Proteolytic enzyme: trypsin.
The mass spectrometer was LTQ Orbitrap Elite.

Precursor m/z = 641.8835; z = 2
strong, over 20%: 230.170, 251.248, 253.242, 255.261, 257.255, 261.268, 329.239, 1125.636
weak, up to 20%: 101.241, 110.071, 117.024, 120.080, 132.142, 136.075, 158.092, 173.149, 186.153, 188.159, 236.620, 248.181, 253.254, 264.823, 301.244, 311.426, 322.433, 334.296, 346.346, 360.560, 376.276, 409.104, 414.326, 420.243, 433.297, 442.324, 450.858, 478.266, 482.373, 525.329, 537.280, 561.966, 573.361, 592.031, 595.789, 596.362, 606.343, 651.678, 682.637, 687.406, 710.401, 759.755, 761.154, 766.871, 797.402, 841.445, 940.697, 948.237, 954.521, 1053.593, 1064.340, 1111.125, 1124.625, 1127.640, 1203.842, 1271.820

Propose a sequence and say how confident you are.
1. [+229.1629]-VLMNYGK[+229.1629] (prob. 99%)

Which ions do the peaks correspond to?
| m/z | ion |
|---|---|
| 136.075 | Imm-Y |
| 230.170 | cleaved tag |
| 301.244 | a1 |
| 329.239 | b1 |
| 376.276 | y1 |
| 414.326 | a2 |
| 433.297 | y2 |
| 442.324 | b2 |
| 573.361 | b3 |
| 596.362 | y3 |
| 687.406 | b4 |
| 710.401 | y4 |
| 841.445 | y5 |
| 954.521 | y6 |